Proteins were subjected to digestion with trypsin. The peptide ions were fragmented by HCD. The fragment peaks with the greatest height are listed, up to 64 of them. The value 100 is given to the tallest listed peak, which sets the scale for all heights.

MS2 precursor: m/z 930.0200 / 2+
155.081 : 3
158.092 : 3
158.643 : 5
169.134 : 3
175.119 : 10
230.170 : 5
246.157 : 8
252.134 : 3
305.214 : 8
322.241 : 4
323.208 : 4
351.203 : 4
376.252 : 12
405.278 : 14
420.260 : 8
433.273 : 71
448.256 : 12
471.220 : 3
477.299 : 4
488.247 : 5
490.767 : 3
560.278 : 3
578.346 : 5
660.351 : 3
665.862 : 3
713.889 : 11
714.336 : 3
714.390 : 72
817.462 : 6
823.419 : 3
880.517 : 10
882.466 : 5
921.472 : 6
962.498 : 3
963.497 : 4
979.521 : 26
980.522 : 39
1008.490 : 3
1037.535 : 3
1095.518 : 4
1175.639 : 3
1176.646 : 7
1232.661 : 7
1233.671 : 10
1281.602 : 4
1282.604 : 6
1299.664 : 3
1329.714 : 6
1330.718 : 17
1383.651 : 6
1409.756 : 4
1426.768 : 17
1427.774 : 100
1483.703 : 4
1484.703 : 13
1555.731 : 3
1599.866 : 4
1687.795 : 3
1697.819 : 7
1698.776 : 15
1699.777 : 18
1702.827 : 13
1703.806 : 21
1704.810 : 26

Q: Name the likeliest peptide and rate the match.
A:
#1 [TMTpro]-QPPGPVPPPSLPSER: high

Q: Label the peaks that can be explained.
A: b1 (433.273), y9 (979.521), y14 (1426.768), a1 (405.278), internal-PPGPV (448.256), y14++ (713.889), b6 (880.517), y1 (175.119), y12 isotope (1233.671), whole tag (305.214), y12 (1232.661), y13 (1329.714), y4 (488.247), y8 (882.466), y14-NH3 (1409.756), internal-PGPV (351.203), y11 (1175.639), y1-NH3 (158.092), y9-NH3 (962.498), y4-NH3 (471.220), internal-PPG (252.134)

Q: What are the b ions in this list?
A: b1 and b6.

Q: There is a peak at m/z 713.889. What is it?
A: m/z 713.889 is identified as y14++, representing the last 14 residues (PPGPVPPPSLPSER), charge 2+.

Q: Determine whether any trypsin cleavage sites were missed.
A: No, none.

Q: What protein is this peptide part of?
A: ARF GTPase-activating protein GIT1 (Git1, Q68FF6), residues 482 to 496.